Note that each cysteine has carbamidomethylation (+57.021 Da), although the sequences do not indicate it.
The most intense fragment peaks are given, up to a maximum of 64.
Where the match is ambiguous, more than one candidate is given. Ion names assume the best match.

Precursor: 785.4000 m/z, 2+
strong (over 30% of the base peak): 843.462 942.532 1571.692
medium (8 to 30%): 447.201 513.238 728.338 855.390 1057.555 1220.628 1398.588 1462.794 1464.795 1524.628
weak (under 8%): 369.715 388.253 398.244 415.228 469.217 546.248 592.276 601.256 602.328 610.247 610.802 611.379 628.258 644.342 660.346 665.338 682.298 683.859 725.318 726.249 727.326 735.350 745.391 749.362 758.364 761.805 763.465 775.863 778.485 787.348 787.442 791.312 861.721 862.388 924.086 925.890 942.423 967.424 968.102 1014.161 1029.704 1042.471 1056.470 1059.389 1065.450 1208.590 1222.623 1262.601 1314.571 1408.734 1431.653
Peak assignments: y4 at 388.253; y9 at 843.462; y10 +V at 942.532; y11 +D at 1057.555; y12 +Y at 1220.628; y13^2+ +V at 660.346; b4 at 513.238; b5 +D at 628.258; b6 +V at 727.326; b5-H2O at 610.247; b10-H2O at 1065.450
Candidate peptides:
1) YSVYDVGNNAVGLAK: 90%
Chemical formula: C70H108N18O23; Explained intensity: 28%; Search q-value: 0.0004; Organism: Periconia digitata; Order not fixed by the main ion series: Y1-S2, G7-V11, G12-K15

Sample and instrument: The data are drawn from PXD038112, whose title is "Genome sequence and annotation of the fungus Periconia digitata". The sample was taken from Periconia digitata. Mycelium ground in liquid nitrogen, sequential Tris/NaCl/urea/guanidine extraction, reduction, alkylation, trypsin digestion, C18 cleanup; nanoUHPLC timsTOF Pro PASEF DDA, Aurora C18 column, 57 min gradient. The sample: strain: Y3 (CNCM I-4278); material: mycelium. Proteolysis: trypsin. Instrument of acquisition: timsTOF Pro.